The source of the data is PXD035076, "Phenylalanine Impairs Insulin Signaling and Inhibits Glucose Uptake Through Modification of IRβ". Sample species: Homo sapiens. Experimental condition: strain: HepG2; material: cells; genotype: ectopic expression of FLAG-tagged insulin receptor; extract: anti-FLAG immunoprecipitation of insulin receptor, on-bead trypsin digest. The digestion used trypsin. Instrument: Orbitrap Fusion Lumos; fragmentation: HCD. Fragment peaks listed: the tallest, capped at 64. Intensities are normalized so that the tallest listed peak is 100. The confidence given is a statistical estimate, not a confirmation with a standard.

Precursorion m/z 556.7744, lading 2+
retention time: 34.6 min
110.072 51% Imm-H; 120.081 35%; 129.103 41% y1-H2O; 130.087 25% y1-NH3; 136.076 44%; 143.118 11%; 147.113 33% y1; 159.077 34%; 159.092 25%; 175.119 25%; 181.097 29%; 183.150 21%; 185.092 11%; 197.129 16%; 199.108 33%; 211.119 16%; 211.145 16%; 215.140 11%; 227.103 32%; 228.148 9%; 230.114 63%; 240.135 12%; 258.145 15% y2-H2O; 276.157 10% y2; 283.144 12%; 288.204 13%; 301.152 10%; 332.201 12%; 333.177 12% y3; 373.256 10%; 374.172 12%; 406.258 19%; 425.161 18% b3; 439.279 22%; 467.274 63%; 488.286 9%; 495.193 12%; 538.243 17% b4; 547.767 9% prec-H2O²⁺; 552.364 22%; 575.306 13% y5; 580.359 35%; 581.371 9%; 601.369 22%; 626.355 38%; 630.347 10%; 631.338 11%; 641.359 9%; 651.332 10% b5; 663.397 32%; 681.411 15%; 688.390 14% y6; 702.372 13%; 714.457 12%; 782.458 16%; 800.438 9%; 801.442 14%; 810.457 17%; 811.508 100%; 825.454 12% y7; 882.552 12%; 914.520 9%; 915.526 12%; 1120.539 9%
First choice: [Formyl]-VC[Carbamidomethyl]HLLEGEK, probable, 90%
Modifications: formylation on the N-terminus and carbamidomethylation on C2
Calculated monoisotopic mass: 1111.5332 Da
Backbone bonds with an ion: 7 of 8
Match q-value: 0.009
Taxon: Homo sapiens
Order taken from the database: V1-C2